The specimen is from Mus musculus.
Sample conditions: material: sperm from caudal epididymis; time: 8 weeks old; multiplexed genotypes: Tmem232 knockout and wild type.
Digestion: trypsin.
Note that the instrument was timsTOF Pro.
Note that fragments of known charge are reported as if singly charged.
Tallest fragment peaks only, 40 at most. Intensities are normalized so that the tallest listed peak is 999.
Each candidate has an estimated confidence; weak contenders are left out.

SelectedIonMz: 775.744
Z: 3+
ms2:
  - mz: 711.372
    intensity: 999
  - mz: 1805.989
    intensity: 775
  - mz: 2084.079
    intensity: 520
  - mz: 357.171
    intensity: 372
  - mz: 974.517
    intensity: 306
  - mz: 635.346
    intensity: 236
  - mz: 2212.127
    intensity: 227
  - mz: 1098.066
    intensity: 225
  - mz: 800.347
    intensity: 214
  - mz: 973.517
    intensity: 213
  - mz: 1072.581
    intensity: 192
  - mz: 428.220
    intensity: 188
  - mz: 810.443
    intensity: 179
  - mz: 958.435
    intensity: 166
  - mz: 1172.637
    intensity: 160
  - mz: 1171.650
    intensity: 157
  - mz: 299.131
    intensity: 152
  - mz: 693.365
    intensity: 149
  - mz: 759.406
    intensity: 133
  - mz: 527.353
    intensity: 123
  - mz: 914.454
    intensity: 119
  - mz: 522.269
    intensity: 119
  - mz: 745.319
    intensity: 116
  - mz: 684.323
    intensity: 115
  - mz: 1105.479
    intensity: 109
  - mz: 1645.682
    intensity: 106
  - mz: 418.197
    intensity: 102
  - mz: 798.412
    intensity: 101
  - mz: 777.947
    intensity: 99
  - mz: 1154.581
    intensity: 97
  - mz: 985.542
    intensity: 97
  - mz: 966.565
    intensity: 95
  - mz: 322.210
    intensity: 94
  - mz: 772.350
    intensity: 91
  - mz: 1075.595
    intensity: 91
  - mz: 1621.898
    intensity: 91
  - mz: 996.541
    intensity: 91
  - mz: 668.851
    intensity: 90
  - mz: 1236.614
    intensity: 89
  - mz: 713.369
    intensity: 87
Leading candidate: LQDYPSLSHIVVYVPSVHGSK
P(correct): 0.99
Alternatives: -
Mods: none | Chemical formula: C107H165N27O31 | Calculated mass: 2324.2165 Da | Cleavages seen: 11 of 20 | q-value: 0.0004
Interpreted peaks: 357.17 is b3, 428.22 is y4, 522.27 is int. PSLSH, 635.35 is int. PSLSHI, 693.37 is y7-H2O, 711.37 is y7, 810.44 is y8, 973.52 is y9, 1072.58 is y10, 1098.07 is y20-NH3++, 1154.58 is b10, 1171.65 is y11, 1236.61 is b11-NH3, 1621.90 is y15, 1805.99 is y17, 2084.08 is y19, 2212.13 is y20